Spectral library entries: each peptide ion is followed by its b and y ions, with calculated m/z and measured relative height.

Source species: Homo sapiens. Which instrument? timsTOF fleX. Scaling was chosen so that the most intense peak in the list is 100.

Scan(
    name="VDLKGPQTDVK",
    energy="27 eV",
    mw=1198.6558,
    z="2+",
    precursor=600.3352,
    peak_list=[(246.1812, 65, "y2"), (590.3144, 100, "y5"), (687.3672, 74, "y6"), (744.3887, 99, "y7"), (872.4836, 56, "y8"), (954.4891, 60, "b9")]
)

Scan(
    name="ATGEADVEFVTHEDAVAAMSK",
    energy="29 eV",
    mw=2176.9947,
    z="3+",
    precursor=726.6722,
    peak_list=[(430.1932, 17, "b5"), (436.2224, 36, "y4"), (545.2202, 16, "b6"), (644.2886, 22, "b7"), (677.3651, 7, "y7"), (703.3427, 84, "y13^2+"), (767.8640, 43, "y14^2+"), (773.3312, 27, "b8"), (792.3920, 61, "y8"), (817.3981, 92, "y15^2+"), (874.9116, 58, "y16^2+"), (910.4302, 57, "y17^2+"), (921.4346, 8, "y9"), (974.9515, 62, "y18^2+"), (1003.4622, 100, "y19^2+"), (1058.4935, 73, "y10"), (1159.5413, 40, "y11"), (1258.6096, 38, "y12")]
)

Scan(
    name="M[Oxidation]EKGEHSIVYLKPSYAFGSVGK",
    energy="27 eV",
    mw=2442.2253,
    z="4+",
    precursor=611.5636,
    peak_list=[(364.6552, 29, "b6^2+"), (447.2562, 100, "y5"), (506.7585, 55, "y10^2+"), (665.3617, 59, "y7"), (728.3032, 41, "b6"), (758.4139, 55, "y14^2+"), (815.3352, 43, "b7"), (889.9427, 50, "b15^2+"), (915.4570, 21, "y9"), (1012.5098, 50, "y10"), (1027.4877, 61, "b9"), (1071.0222, 69, "b19^2+")]
)

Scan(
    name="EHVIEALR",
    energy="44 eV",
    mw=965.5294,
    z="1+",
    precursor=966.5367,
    peak_list=[(359.2401, 98, "y3"), (366.1772, 73, "b3"), (601.3668, 98, "y5"), (679.3409, 35, "b6"), (792.4250, 100, "b7"), (837.4941, 92, "y7")]
)

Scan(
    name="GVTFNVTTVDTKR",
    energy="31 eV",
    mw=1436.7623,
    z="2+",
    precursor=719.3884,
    peak_list=[(404.2616, 65, "y3"), (519.2885, 64, "y4"), (618.3246, 71, "b6"), (618.3569, 42, "y5"), (719.3723, 100, "b7"), (719.4046, 74, "y6"), (820.4199, 46, "b8"), (820.4523, 32, "y7"), (919.4883, 44, "b9"), (919.5208, 91, "y8"), (1033.5636, 35, "y9"), (1135.5630, 32, "b11"), (1180.6321, 9, "y10")]
)

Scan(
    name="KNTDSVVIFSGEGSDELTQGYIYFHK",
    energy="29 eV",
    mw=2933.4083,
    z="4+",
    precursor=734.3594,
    peak_list=[(372.6980, 52, "b7^2+"), (429.2400, 45, "b8^2+"), (431.2401, 30, "y3"), (502.7742, 58, "b9^2+"), (546.2518, 30, "b5"), (546.2902, 57, "b10^2+"), (594.3035, 62, "y4"), (639.3223, 28, "b12^2+"), (645.3203, 67, "b6"), (699.8563, 45, "y11^2+"), (707.3875, 34, "y5"), (744.3887, 79, "b7"), (757.3698, 52, "y12^2+"), (768.8625, 60, "b15^2+"), (829.3965, 57, "y14^2+"), (857.4727, 87, "b8"), (870.4509, 6, "y6"), (893.9178, 94, "y15^2+"), (922.4285, 100, "y16^2+"), (927.4723, 38, "y7"), (965.9445, 49, "y17^2+"), (1004.5411, 45, "b9"), (1039.4788, 40, "y18^2+"), (1055.5309, 19, "y8"), (1091.5731, 11, "b10"), (1096.0208, 48, "y19^2+"), (1145.5549, 28, "y20^2+"), (1148.5946, 5, "b11"), (1156.5786, 50, "y9"), (1269.6626, 11, "y10")]
)